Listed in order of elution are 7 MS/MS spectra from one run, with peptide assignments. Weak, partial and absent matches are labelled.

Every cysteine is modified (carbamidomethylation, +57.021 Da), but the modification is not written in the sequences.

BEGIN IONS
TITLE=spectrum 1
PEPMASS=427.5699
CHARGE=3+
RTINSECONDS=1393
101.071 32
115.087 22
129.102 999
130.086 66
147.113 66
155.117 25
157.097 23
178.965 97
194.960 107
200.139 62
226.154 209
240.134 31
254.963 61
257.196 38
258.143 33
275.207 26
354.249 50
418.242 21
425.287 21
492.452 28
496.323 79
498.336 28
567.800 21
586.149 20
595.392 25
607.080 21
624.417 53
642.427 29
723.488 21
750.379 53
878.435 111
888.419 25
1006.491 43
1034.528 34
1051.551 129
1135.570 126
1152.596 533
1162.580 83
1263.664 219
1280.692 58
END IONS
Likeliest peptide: KKAARDYETAK
Chance of being right: 65%
Competing matches: TVGKNGSSFQKK (15%)
Another sequence also explains some of the peaks.
Assignments (best match): 129.102 b2++; 1152.596 y10; 1135.570 y10-NH3; 147.113 y1; 130.086 y1-NH3; 200.139 b4++; 1280.692 precursor; 1006.491 y9-H2O; 257.196 b2; 567.800 b10++

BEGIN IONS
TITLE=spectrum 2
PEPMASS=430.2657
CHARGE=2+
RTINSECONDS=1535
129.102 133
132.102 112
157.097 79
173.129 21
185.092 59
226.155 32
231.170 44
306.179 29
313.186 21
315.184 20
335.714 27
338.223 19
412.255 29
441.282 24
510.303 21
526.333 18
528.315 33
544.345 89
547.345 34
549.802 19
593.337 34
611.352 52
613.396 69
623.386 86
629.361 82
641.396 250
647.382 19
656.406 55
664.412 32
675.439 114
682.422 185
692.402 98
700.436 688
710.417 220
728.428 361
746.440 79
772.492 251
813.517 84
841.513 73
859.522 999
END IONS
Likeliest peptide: SPKKSTVL
Chance of being right: 98%
Competing matches: none found
Theoretical neutral mass: 858.5175 Da; Bond coverage: 7 of 7; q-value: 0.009; Species: Homo sapiens
Assignments: 859.522 precursor; 700.436 a7; 728.428 b7; 772.492 y7; 641.396 PKKSTV internal; 710.417 b7-H2O; 675.439 y6; 132.102 y1; 629.361 b6; 157.097 a2; 185.092 b2; 611.352 b6-H2O; 231.170 y2; 547.345 y5; 528.315 b5; 306.179 b6-H2O++; 441.282 b4; 510.303 b5-H2O; 313.186 b3; 315.184 b6++; 338.223 y6++

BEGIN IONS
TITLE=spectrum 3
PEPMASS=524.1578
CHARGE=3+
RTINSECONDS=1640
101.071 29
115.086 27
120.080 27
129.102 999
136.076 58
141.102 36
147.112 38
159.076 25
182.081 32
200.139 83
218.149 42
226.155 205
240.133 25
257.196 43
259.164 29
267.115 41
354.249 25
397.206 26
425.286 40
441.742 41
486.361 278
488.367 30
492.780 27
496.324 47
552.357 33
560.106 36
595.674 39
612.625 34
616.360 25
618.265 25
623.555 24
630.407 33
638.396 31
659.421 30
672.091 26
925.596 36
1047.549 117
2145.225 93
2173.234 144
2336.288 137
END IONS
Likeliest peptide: no reliable match

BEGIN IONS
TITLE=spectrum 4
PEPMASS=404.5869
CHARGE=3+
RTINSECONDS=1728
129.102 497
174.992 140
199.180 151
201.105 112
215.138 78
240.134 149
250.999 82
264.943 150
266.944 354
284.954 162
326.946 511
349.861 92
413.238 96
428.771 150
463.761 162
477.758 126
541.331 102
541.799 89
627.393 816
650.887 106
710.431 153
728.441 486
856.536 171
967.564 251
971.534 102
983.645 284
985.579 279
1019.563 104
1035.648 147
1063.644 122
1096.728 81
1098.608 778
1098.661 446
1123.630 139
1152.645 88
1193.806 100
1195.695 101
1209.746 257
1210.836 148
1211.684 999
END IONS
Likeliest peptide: ILEKTPNRLK
Chance of being right: 99%
Competing matches: none found
Theoretical neutral mass: 1210.7398 Da; Bond coverage: 5 of 9; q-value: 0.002
Assignments: 627.393 y5; 129.102 y1-H2O; 728.441 y6; 1098.661 y9; 985.579 y8; 967.564 y8-H2O; 856.536 y7; 710.431 y6-H2O; 199.180 a2; 428.771 y7++

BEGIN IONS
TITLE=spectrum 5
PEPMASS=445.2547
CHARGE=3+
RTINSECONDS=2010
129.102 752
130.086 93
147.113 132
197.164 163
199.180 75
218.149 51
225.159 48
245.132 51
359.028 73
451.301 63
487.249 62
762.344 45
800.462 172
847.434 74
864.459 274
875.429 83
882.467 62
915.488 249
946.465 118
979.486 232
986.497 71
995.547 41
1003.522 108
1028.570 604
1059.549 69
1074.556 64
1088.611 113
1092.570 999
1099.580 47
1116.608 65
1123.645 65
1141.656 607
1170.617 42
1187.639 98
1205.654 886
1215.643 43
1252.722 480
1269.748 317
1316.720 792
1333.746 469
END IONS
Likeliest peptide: KILDTERM(+15.99)LAK
Chance of being right: 99%
Competing matches: none found
Theoretical neutral mass: 1332.7435 Da; Bond coverage: 7 of 10; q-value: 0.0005; Species: Homo sapiens
Assignments: 1092.570 y9; 1205.654 y10; 129.102 y1-H2O; 1141.656 y10-CH4SO; 1028.570 y9-CH4SO; 1333.746 precursor; 864.459 y7; 915.488 y8-CH4SO; 979.486 y8; 800.462 y7-CH4SO; 147.113 y1; 1088.611 a9; 1003.522 b8; 1187.639 b10; 130.086 y1-NH3; 847.434 y7-NH3; 986.497 b8-NH3; 1123.645 b10-CH4SO; 1116.608 b9; 1074.556 y9-H2O; 218.149 y2; 225.159 b2-NH3; 1099.580 b9-NH3; 1170.617 b10-NH3

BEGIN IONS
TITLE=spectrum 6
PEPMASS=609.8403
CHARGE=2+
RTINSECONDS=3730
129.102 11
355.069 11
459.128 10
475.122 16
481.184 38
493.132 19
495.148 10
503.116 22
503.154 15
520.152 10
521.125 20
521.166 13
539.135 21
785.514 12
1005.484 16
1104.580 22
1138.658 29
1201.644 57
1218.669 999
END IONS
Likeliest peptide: no peptide assigned

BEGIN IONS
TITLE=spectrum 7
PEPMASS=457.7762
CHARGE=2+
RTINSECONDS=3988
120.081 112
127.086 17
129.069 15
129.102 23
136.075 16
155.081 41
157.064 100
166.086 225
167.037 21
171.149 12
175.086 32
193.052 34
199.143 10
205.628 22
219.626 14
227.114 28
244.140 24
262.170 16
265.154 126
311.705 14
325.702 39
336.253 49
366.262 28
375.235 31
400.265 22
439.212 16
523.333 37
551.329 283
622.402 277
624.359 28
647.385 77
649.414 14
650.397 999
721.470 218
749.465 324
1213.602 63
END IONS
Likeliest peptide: SRPPLVVF
Chance of being right: 90%
Competing matches: none found
Theoretical neutral mass: 913.5385 Da; Bond coverage: 5 of 7; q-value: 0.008; Species: Homo sapiens
Assignments: 650.397 b6; 749.465 b7; 551.329 b5; 622.402 a6; 166.086 y1; 721.470 a7; 265.154 y2; 120.081 immonium F; 325.702 b6++; 523.333 a5; 375.235 b7++; 227.114 b2-NH3; 244.140 b2; 219.626 b4++; 171.149 VV-CO internal; 199.143 VV internal

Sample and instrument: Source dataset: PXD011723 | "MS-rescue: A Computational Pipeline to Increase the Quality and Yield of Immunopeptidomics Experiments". Sampled organism(s): Homo sapiens. Conditions of this sample: strain: Jurkat; material: cells; health: T-cell acute lymphoblastic leukemia; treatment: lysis with sodium deoxycholate; dose: 0.25% (w/v); extract: HLA class I immunoprecipitation (W6/32); fraction: pooled odd fractions. No protease digestion was performed before the peptides were measured. The measurements were made on Orbitrap Fusion Lumos.